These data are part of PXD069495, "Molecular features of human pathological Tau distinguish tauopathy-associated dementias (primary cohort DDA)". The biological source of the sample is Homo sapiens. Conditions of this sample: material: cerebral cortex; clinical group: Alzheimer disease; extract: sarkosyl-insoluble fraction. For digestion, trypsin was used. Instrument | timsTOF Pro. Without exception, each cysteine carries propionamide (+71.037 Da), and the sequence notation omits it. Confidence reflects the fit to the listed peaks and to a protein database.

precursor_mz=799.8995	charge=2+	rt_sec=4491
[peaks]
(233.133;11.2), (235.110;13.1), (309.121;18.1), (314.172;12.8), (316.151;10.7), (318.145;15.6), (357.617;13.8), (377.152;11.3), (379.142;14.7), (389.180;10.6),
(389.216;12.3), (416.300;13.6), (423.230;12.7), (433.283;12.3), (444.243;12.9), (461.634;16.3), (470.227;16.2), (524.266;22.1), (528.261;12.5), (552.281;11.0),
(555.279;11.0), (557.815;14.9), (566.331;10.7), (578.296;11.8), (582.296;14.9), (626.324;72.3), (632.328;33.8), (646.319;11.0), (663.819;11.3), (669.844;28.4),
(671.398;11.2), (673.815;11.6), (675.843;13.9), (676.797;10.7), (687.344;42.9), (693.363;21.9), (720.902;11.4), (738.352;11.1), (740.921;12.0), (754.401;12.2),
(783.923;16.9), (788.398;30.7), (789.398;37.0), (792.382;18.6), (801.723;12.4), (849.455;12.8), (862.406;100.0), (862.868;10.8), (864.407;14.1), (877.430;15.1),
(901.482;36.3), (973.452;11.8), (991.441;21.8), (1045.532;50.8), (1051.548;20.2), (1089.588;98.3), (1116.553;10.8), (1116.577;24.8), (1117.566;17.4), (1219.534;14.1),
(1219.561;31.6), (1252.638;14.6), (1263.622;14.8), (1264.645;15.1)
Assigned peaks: 235.110: b2 | 318.145: b3-H2O | 632.328: y12++ | 687.344: y6 | 788.398: y7 | 901.482: y8 | 1045.532: y10 | 1116.577: y11 | 1263.622: y12
Best hit: FSTFAGSITGPLYTH
Chance of being right: 99%
Elemental formula: C75H107N17O22 | Calculated mass: 1597.7777 Da | Error: +4.2 ppm | Matched intensity: 20% | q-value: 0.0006 | Organism: Homo sapiens | Specificity: one end was not made by the enzyme | Order not fixed by the main ion series: F1-S2, G6-S7, G10-H15